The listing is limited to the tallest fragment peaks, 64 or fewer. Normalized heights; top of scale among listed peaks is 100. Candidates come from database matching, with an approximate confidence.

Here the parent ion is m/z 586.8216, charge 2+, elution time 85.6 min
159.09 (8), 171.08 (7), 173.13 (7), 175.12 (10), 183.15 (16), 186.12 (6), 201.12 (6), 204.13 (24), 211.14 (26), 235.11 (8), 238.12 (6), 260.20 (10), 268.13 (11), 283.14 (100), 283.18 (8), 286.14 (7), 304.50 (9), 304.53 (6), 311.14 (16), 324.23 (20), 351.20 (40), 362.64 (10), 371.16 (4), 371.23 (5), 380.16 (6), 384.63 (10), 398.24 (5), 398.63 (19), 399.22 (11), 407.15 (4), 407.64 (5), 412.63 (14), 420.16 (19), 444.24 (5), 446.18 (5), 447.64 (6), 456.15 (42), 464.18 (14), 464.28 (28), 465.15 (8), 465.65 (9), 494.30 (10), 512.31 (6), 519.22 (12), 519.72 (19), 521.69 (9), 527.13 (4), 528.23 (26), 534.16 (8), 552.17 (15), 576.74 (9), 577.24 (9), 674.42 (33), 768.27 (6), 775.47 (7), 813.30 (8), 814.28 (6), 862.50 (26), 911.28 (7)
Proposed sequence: YFSTPILFGK - 99%
Molecular formula: C59H85N11O14
Theoretical neutral mass: 1171.6277 Da
Mass error: +0.8 ppm
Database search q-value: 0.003
Stretches of unproven order: Y1-F2, P5-I6, G9-K10
Labelled peaks:
| m/z | ion |
|---|---|
| 204.13 | y_2 |
| 351.20 | y_3 |
| 464.28 | y_4 |
| 674.42 | y_6 |
| 775.47 | y_7 |
| 862.50 | y_8 |
| 311.14 | b_2 |
| 186.12 | y_2-H2O |
| 380.16 | b_3-H2O |
| 283.14 | a_2 |
| 268.13 | int STP-H2O |
| 286.14 | int STP |
| 324.23 | int PIL |
| 399.22 | int STPI |

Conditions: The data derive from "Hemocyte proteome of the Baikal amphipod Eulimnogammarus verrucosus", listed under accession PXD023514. Sample details: organism: Eulimnogammarus verrucosus; material: hemocytes. The protease used was trypsin. The peptides were measured on Q Exactive.